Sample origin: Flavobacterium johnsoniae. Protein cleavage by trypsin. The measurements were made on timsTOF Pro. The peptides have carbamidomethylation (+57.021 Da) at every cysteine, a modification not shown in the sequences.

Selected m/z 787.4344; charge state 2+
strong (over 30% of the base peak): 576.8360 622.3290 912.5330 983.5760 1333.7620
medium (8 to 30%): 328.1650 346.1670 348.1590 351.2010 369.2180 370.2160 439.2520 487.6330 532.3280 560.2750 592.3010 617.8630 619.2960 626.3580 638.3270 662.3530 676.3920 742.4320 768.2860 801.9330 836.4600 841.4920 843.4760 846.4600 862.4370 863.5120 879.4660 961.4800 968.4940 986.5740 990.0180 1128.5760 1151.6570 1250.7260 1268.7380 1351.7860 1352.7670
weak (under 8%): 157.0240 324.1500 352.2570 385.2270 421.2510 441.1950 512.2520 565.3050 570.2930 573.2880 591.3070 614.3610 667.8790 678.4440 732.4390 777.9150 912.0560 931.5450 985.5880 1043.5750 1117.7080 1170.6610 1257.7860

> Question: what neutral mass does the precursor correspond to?
1572.854 Da, i.e. (m/z − 1.00728) × 2.

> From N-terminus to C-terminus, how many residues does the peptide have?
The peptide is 15 residues long.

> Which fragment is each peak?
mz,ion
324.1500,y3
591.3070,y6
662.3530,y7
846.4600,y9
385.2270,b3
841.4920,b7
421.2510,b7(2+)
912.5330,b8
983.5760,b9
1151.6570,b11
1250.7260,b12
1351.7860,b13
676.3920,b13(2+)
1333.7620,b13-H2O
667.8790,b13-NH3(2+)

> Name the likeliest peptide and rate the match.
RLDFPVLAAPAVTFG
Certainty: confident, 99%

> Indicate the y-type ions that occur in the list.
y3, y6, y7 and y9.